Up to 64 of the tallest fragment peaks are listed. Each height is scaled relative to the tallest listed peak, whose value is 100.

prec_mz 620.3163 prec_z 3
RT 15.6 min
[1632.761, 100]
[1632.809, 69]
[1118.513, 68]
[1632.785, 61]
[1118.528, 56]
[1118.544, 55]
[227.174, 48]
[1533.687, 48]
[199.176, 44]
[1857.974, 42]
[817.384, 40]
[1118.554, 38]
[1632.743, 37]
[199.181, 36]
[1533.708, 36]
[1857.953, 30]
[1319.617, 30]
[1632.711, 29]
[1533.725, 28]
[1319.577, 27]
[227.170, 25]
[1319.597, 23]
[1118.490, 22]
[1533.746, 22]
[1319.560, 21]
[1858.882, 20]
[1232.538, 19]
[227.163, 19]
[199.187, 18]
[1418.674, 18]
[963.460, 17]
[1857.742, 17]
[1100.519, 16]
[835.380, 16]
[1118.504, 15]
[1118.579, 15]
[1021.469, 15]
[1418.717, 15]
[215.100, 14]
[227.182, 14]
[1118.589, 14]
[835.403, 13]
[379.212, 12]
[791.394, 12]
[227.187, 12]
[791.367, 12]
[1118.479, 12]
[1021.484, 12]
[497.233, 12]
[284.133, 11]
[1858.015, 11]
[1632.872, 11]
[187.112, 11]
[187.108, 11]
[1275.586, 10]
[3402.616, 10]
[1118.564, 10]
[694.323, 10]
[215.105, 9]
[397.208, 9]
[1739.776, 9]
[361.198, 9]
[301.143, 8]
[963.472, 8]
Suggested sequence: ILVDVSNPTEQEHLQH
Chance of being right: 99%
Other candidates: none
Modified residues: none | Molecular formula: C80H127N23O28 | Calculated mass: 1857.9221 Da | Mass error: +2.7 ppm | Protein: Metalloreductase STEAP3 (STEAP3, Q658P3) | Protein positions: 110-125 | Taxon: Homo sapiens | Residues the ladder does not order: T9-E10, Q11-H13, Q15-H16
Fragment assignments: y2 = 284.133, y3 = 397.208, y6 = 791.367, y8 = 1021.469, y9 = 1118.528, y10 = 1232.538, y11 = 1319.597, y12 = 1418.674, y13 = 1533.687, y14 = 1632.761, b2 = 227.174, y3-H2O = 379.212, y9-H2O = 1100.519, a2 = 199.181

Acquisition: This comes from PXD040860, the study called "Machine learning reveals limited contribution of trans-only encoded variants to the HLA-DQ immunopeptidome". Species of origin: Homo sapiens. Experimental condition: run type: fraction series; strain: IHW09031; material: HLA-homozygous B lymphoblastoid cells; medium: RPMI with 15% fetal bovine serum and sodium pyruvate; extract: HLA-DQ-bound peptides (SPVL3 antibody affinity eluate); fraction: RP-HPLC fraction 19. A protease was not used on the sample before the peptides were measured. Run on TripleTOF 5600.